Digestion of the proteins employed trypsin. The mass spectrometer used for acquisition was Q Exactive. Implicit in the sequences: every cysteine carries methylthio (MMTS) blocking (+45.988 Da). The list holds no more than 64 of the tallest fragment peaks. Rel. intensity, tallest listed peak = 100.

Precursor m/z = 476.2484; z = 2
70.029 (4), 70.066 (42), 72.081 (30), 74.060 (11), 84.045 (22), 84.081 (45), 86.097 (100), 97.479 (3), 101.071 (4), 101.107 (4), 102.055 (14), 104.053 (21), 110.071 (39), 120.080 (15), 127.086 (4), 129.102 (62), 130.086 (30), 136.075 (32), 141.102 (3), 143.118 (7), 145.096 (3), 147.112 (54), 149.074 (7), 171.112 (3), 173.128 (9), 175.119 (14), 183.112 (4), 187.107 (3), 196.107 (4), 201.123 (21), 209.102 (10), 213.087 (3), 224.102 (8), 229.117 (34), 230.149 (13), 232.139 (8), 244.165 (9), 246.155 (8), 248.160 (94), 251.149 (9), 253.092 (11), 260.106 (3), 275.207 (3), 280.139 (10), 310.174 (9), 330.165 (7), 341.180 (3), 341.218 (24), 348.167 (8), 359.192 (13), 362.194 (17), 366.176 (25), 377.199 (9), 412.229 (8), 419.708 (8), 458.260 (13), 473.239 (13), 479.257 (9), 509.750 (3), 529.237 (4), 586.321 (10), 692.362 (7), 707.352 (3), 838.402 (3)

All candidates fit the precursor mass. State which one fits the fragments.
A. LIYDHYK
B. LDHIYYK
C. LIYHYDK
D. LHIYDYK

LDHIYYK, listed as B. The counts of b and y ions that match are 4 for A, 10 for B, 3 for C and 5 for D.

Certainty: secure, 99%
Peaks accounted for: 84.081 = immonium K-NH3, 86.097 = immonium L/I, 101.107 = immonium K, 110.071 = immonium H, 129.102 = y1-H2O, 130.086 = y1-NH3, 136.075 = immonium Y, 147.112 = y1, 201.123 = a2, 229.117 = b2, 310.174 = y2, 348.167 = b3-H2O, 362.194 = y5^2, 366.176 = b3, 419.708 = y6^2, 473.239 = y3, 479.257 = b4, 529.237 = int. DHIY, 586.321 = y4, 838.402 = y6